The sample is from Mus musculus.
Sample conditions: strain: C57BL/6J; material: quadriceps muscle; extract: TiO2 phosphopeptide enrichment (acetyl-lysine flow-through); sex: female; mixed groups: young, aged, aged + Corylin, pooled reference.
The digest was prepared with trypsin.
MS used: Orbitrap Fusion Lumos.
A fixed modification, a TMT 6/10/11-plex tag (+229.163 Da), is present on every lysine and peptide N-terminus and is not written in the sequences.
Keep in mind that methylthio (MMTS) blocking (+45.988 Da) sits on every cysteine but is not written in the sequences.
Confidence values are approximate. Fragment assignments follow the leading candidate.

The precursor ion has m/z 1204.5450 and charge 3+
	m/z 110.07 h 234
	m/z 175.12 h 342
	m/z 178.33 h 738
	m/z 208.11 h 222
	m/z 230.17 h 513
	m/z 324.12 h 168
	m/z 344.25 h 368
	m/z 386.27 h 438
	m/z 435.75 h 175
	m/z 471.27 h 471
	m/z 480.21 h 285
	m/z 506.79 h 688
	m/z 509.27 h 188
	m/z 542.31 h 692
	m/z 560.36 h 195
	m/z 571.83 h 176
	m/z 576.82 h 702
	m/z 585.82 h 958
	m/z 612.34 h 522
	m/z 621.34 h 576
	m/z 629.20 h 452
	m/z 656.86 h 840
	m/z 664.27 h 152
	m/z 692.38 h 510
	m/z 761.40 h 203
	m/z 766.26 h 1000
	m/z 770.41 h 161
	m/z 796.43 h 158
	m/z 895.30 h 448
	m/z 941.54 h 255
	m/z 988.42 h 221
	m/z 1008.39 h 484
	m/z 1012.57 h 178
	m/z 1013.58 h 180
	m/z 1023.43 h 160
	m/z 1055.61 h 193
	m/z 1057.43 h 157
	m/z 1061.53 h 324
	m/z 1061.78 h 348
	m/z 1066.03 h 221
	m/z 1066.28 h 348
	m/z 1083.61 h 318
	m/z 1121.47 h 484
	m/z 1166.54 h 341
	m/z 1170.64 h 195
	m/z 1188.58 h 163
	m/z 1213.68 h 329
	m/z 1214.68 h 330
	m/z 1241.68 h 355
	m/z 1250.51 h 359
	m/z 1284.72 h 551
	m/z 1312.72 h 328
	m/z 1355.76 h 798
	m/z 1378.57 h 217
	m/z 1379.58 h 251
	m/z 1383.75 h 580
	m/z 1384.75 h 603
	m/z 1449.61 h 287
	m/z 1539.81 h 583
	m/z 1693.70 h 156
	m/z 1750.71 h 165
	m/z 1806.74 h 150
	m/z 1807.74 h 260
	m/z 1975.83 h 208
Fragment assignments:
y1 175.12
y2 324.12
y4 480.21
y5 629.20
y6 766.26
y7 895.30
y8 1008.39
y9 1121.47
y10 1250.51
y11 1378.57
y12 1449.61
y17 1806.74
b1 386.27
b7^2 435.75
b8 941.54
b8^2 471.27
b9 1012.57
b9^2 506.79
b10 1083.61
b10^2 542.31
b11 1170.64
b11^2 585.82
b12 1241.68
b12^2 621.34
b13 1312.72
b13^2 656.86
b14 1383.75
b14^2 692.38
b11-H2O^2 576.82
b12-H2O^2 612.34
b16-H3PO4 1539.81
b16-H3PO4^2 770.41
a10 1055.61
a12 1213.68
a13 1284.72
a14 1355.76
immonium H 110.07
intact tag 230.17
b9+i 1013.58
a12+i 1214.68
y11+i 1379.58
b14+i 1384.75
y17+i 1807.74
Peptide candidates: {"RPAASSAAAASAAASS[+79.9663]PAGGGGEAQELLEHCGVCR": "good"}
Mods: phosphorylation on S16
Formula: C139[13C]4H237N45[15N]O53PS4
Explained intensity: 78%
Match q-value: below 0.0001
Order taken from the database: P2-A7, S15-A18, G19-E23, G32-V33